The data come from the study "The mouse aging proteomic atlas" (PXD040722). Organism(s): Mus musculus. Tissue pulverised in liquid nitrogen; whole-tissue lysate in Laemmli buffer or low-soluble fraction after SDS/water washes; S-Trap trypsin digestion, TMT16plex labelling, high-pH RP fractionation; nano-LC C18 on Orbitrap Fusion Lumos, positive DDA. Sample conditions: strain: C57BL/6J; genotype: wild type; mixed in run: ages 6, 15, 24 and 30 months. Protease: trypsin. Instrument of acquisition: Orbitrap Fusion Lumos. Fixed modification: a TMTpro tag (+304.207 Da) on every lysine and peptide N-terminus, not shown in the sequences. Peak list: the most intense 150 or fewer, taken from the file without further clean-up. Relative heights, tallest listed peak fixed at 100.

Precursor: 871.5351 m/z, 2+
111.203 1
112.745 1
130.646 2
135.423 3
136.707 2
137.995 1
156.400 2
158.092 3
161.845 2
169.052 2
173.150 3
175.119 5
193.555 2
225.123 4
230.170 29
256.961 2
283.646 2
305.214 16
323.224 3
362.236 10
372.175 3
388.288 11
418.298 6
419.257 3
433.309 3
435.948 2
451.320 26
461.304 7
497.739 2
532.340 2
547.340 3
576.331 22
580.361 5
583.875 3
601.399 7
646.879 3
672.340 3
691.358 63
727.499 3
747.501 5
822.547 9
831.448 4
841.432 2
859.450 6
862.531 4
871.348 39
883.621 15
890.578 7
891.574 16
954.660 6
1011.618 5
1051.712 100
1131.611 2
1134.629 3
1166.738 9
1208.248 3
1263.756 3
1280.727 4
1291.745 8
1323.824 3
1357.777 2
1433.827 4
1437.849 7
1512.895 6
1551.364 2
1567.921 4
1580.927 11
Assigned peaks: 305.21 tag ion | 362.24 b1 | 433.31 a2 | 451.32 y1 | 461.30 b2 | 576.33 b3 | 583.88 y5 2+ | 601.40 internal PAK | 691.36 b4 | 831.45 a6 | 841.43 b6-H2O | 859.45 b6 | 862.53 prec-H2O 2+ | 883.62 y2 | 954.66 y3 | 1051.71 y4 | 1166.74 y5 | 1263.76 y6-H2O | 1291.75 b7
Sequence: GVDDPAKK
Confidence: 99%
Close rivals: none found
Calculated monoisotopic mass: 1741.0556 Da | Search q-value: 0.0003 | Protein: Carboxylesterase 1C (Ces1c, P23953) | Residues: 393-400 | Observed mass: 1741.056 Da